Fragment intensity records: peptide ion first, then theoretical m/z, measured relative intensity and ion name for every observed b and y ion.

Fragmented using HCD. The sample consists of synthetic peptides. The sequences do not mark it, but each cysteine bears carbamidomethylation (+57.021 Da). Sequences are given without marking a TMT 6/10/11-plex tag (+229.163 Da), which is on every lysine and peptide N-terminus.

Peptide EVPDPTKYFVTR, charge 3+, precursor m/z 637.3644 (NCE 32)
175.119|300 [y1+]
359.213|400 [b1+]
458.281|700 [b2+]
613.363|200 [b7++]
620.866|10000 [y8++]
670.361|4500 [b4+]
694.895|200 [b8++]
726.906|500 [y10++]
768.429|200 [b9++]
776.440|200 [y11++]
817.963|200 [b10++]
868.487|200 [b11++]

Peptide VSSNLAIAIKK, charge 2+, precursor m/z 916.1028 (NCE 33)
329.239|9502 [b1+]
376.276|7300 [y1+]
416.271|3401 [b2+]
503.303|2700 [b3+]
515.873|700 [y5++]
551.392|1200 [y6++]
607.934|700 [y7++]
617.346|4800 [b4+]
664.955|400 [y8++]
708.471|500 [y9++]
728.469|4900 [b10++]
730.430|6699 [b5+]
733.534|6699 [y2+]
751.987|3000 [y10++]
801.467|7900 [b6+]
846.618|4099 [y3+]
914.551|7402 [b7+]
917.655|10000 [y4+]
985.588|4600 [b8+]
1030.739|4299 [y5+]
1098.672|2500 [b9+]
1101.776|4700 [y6+]
1214.860|1500 [y7+]
1328.903|1200 [y8+]
1415.935|1400 [y9+]
1455.930|1700 [b10+]
1502.967|4199 [y10+]

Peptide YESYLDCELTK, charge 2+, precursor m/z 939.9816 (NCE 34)
376.276|10000 [y1+]
393.234|6802 [b1+]
477.323|7598 [y2+]
522.276|9199 [b2+]
590.407|5098 [y3+]
609.308|4900 [b3+]
719.450|1600 [y4+]
772.371|5000 [b4+]
879.481|8901 [y5+]
885.456|3601 [b5+]
994.508|3701 [y6+]
1000.482|8398 [b6+]
1107.592|2100 [y7+]
1160.513|800 [b7+]
1270.655|900 [y8+]
1289.556|2000 [b8+]
1357.687|1899 [y9+]
1402.640|1200 [b9+]
1486.730|1000 [y10+]
1503.688|500 [b10+]

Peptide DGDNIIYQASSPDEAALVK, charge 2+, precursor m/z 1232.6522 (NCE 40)
345.197|2200 [b1+]
376.276|6499 [y1+]
402.219|600 [b2+]
475.344|3201 [y2+]
517.246|8799 [b3+]
588.428|2000 [y3+]
631.289|10000 [b4+]
659.465|1500 [y4+]
730.502|1000 [y5+]
744.373|7900 [b5+]
857.457|5200 [b6+]
859.545|900 [y6+]
917.512|100 [y15++]
974.572|300 [y7+]
1020.520|2000 [b7+]
1071.625|1300 [y8+]
1148.578|1400 [b8+]
1158.657|400 [y9+]
1219.616|700 [b9+]
1245.689|400 [y10+]
1306.648|300 [b10+]
1316.726|300 [y11+]
1393.680|100 [b11+]
1444.785|100 [y12+]